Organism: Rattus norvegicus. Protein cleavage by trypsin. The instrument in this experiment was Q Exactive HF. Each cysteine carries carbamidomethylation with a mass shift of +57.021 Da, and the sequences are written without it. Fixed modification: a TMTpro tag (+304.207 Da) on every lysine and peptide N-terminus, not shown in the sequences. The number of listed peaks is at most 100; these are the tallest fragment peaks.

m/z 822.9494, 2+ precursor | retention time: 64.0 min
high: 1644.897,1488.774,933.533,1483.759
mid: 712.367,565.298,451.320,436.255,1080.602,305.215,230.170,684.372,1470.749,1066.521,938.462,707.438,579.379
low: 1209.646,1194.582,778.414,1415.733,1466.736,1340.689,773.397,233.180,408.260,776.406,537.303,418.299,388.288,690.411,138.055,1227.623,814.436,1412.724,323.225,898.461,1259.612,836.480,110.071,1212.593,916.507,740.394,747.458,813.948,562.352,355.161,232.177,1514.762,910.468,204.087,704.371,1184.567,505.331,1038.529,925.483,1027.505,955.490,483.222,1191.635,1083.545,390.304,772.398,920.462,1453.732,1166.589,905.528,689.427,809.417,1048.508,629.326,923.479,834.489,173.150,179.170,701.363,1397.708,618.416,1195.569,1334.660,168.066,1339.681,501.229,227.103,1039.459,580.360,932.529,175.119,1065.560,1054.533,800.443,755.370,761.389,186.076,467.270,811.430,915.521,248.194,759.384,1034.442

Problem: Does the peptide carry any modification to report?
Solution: None to report.

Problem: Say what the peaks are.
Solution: 305.22: whole tag | 355.16: int(PEQ) | 408.26: a(1) | 436.26: b(1) | 451.32: y(1) | 467.27: y(5)^2+ | 483.22: int(PEQQ) | 537.30: a(2) | 562.35: y(2)-NH3 | 565.30: b(2) | 579.38: y(2) | 684.37: a(3) | 689.43: y(3)-H2O | 690.41: y(3)-NH3 | 707.44: y(3) | 712.37: b(3) | 809.42: b(4) | 813.95: precursor-H2O^2+ | 814.44: precursor-NH3^2+ | 836.48: y(4) | 910.47: a(5) | 915.52: y(5)-H2O | 916.51: y(5)-NH3 | 933.53: y(5) | 938.46: b(5) | 1038.53: a(6) | 1048.51: b(6)-H2O | 1066.52: b(6) | 1080.60: y(6) | 1166.59: a(7) | 1191.64: y(7)-H2O | 1194.58: b(7) | 1209.65: y(7) | 1644.90: precursor

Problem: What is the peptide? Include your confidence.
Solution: MEFPEQQK (0.99)

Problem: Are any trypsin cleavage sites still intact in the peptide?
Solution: It has none.